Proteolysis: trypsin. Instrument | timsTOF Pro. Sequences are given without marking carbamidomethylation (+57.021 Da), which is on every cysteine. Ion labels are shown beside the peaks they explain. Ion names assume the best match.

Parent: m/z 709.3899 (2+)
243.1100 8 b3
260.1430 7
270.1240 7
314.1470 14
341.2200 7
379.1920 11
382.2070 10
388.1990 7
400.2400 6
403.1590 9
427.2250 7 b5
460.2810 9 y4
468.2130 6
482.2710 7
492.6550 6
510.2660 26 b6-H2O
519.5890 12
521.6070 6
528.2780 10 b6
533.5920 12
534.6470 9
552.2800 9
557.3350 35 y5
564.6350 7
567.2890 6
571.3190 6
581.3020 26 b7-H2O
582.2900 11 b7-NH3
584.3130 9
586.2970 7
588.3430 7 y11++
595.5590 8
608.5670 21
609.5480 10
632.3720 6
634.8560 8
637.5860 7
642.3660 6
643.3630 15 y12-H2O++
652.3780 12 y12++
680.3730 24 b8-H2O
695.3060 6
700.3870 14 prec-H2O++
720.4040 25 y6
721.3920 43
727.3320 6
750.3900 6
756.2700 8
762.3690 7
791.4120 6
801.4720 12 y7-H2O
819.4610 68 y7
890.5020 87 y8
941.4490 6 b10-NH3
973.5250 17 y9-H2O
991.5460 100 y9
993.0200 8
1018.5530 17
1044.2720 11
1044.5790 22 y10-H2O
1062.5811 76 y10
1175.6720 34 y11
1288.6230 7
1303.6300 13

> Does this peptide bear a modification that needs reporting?
The answer is no.

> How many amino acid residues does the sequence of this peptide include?
14 amino acid residues.

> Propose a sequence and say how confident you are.
GGQLATAVYPATLR
Conf.: 99%

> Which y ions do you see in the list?
y4, y5, y6, y7, y8, y9, y10, y11 and y12.

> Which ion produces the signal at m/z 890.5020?
For m/z 890.5020, the assignment is y8: the last 8 residues (AVYPATLR), charge 1+.